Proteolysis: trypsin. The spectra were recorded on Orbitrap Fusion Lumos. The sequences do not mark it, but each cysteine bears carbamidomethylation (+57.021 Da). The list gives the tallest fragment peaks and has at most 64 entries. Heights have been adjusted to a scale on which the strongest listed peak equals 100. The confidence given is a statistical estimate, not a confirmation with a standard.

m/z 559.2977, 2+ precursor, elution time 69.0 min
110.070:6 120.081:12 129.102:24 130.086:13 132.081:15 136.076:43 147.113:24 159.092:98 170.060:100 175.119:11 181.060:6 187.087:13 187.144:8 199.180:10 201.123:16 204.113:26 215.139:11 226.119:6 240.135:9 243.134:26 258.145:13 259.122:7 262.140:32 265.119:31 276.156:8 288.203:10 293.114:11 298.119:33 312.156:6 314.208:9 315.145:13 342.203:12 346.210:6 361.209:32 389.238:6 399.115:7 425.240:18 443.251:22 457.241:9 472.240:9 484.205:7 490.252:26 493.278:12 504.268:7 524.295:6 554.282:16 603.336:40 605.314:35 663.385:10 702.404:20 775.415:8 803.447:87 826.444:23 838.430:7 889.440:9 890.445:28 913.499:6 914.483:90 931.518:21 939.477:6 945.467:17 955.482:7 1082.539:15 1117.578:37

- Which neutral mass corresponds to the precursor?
  1116.581 Da, found by subtracting 1.00728 from the m/z and multiplying the difference by 2.

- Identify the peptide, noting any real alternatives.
  WQTVLEVDK (0.99)

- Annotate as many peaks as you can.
  y1 +K	147.113
y2 +D	262.140
y3 +V	361.209
y4 +E	490.252
y5 +L	603.336
y6 +V	702.404
y7 +T	803.447
y8 +Q	931.518
b2 +WQ	315.145
y1-H2O	129.102
y1-NH3	130.086
y4-H2O	472.240
y8-H2O	913.499
y8-NH3	914.483
b2-NH3	298.119
int(TV)	201.123
int(LE-CO)	215.139
int(LE)	243.134
int(TVL)	314.208
int(VLE)	342.203
int(TVLE)	443.251
immonium W	159.092
Another precursor seems to contribute: YEYGIFAQK (2+), giving b2 293.114, y3 346.210, y4 493.278, y6 663.385, y7 826.444